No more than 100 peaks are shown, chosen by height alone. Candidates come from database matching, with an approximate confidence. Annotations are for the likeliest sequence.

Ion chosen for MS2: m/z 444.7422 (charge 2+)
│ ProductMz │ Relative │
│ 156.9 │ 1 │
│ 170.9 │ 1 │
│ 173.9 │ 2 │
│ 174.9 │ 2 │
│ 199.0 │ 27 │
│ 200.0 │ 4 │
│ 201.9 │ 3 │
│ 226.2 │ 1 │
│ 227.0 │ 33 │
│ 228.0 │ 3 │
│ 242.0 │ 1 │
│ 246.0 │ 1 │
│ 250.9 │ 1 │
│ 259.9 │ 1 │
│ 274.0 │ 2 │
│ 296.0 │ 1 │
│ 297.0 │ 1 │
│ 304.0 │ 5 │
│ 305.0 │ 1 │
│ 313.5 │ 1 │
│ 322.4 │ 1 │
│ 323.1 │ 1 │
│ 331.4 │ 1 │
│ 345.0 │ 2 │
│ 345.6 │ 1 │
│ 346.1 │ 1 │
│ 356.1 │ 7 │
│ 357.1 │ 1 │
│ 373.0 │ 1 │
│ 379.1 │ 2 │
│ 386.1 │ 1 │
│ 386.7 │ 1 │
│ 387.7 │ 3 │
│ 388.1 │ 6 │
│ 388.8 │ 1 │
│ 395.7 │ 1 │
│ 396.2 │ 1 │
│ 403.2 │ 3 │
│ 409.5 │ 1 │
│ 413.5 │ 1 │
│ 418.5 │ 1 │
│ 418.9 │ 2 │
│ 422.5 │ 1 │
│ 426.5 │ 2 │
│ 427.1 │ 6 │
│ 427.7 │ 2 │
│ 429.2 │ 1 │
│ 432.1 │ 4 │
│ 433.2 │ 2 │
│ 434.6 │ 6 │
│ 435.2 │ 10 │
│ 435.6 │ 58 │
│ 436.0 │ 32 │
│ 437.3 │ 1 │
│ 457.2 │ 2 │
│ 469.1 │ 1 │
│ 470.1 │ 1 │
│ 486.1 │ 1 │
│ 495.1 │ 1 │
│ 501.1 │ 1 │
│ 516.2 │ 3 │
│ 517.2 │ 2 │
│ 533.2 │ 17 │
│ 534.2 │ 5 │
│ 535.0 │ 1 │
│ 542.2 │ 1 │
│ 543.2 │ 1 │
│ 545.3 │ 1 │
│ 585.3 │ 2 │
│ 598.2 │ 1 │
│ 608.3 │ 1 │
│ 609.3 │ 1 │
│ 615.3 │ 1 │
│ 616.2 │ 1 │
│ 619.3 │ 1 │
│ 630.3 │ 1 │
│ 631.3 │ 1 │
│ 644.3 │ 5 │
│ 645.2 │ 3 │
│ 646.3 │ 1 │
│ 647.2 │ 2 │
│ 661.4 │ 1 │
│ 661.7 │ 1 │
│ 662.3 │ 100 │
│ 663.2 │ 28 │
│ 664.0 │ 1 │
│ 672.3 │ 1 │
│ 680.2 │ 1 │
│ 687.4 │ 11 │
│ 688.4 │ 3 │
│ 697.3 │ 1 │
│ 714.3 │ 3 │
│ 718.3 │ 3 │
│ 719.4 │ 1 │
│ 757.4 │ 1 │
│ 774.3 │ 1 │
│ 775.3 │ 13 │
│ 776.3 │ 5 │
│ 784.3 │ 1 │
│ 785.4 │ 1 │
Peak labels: 174.9 (y1+) | 304.0 (y2+) | 432.1 (y3+) | 533.2 (y4+) | 662.3 (y5+) | 775.3 (y6+) | 388.1 (y6++) | 227.0 (b2+) | 356.1 (b3+) | 585.3 (b5+) | 714.3 (b6+) | 516.2 (y4-NH3+) | 644.3 (y5-H2O+) | 199.0 (a2+) | 435.6 (p-H2O++) | 357.1 (b3+ iso1) | 433.2 (y3+ iso1) | 517.2 (y4-NH3+ iso1) | 534.2 (y4+ iso1) | 663.2 (y5+ iso1) | 776.3 (y6+ iso1)
Leading candidate: ILETQER
ID confidence: 0.99
Close rivals: none found
Calculated monoisotopic mass: 887.4712 Da
Share of listed intensity explained: 67%
Cleavages seen: 6 of 6
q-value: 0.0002
Neutral mass: 887.470 Da
Order taken from the database: none

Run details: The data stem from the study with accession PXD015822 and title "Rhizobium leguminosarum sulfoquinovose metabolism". The sample was prepared from Rhizobium cf. leguminosarum. Sample conditions: material: whole cell lysate; treatment: sulfoquinovose. Proteolysis was carried out with trypsin. The mass spectrometer used was LTQ Orbitrap Elite, with CID as the fragmentation method. MS2 resolution: low (0.5 m/z tolerance).